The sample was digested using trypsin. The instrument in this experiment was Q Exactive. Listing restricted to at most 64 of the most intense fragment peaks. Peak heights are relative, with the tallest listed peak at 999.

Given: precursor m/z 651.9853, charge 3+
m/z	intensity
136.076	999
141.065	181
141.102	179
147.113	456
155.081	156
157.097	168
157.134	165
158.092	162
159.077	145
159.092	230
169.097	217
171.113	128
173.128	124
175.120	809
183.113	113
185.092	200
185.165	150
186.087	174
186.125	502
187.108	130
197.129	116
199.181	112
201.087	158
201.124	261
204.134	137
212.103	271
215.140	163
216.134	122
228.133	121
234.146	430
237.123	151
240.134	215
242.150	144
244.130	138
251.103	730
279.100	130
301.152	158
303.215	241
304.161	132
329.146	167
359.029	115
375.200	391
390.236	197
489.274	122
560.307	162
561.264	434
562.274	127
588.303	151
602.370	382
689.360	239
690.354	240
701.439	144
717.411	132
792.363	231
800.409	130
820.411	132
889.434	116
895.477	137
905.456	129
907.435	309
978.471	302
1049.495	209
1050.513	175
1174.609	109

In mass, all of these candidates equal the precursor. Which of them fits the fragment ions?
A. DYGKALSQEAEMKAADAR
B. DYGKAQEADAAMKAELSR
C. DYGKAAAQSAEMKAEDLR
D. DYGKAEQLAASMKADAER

Option D, DYGKAEQLAASMKADAER. b and y ions that find a matching peak: 2 for A, 3 for B, 2 for C and 10 for D.

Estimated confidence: confident, 99%
Assigned peaks: 175.120: y1 | 304.161: y2 | 375.200: y3 | 561.264: y5 | 689.360: y6 | 820.411: y7 | 907.435: y8 | 978.471: y9 | 279.100: b2 | 792.363: b7 | 158.092: y1-17 | 251.103: a2 | 329.146: internal-AEQ | 136.076: Imm-Y